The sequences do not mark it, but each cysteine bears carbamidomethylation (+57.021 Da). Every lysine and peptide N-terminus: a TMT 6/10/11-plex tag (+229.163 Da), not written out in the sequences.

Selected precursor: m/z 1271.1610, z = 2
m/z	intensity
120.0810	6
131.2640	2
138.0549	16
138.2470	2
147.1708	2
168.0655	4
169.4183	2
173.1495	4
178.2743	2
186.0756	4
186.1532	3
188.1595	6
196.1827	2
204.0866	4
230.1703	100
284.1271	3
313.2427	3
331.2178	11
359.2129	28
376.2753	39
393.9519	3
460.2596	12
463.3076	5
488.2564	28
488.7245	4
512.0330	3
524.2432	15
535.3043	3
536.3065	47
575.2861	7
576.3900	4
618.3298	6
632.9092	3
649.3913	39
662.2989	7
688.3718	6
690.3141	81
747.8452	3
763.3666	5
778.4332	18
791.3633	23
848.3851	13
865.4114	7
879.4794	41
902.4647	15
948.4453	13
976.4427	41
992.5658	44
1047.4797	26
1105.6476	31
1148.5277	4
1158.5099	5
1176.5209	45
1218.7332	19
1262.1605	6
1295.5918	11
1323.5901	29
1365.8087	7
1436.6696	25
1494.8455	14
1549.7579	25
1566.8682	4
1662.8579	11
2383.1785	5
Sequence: EESDTGQAEFLLLTELCK [almost certain]
Molecular formula: C105[13C]8H183N23[15N]2O38S
Theoretical neutral mass: 2540.3086 Da
Precursor mass error: -0.4 ppm
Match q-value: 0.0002
Protein: Cyclin-G-associated kinase (GAK, O14976)
Protein positions: 110-127
Organism: Homo sapiens
Measured neutral mass: 2540.307 Da
Fragment assignments:
376.28	y1
536.31	y2
649.39	y3
778.43	y4
879.48	y5
992.57	y6
1105.65	y7
1218.73	y8
1365.81	y9
1494.85	y10
359.21	b1
488.26	b2
575.29	b3
690.31	b4
791.36	b5
848.39	b6
976.44	b7
1047.48	b8
1176.52	b9
1323.59	b10
1436.67	b11
1549.76	b12
1158.51	b9-H2O
331.22	a1
460.26	a2
763.37	a5
948.45	a7
1148.53	a9
1295.59	a10
1262.16	prec-H2O++
120.08	imm F
230.17	intact tag

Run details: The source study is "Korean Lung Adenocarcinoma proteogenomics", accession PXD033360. Material from Homo sapiens was analysed. Enzyme: trypsin. Instrument = Q Exactive; fragmentation = HCD.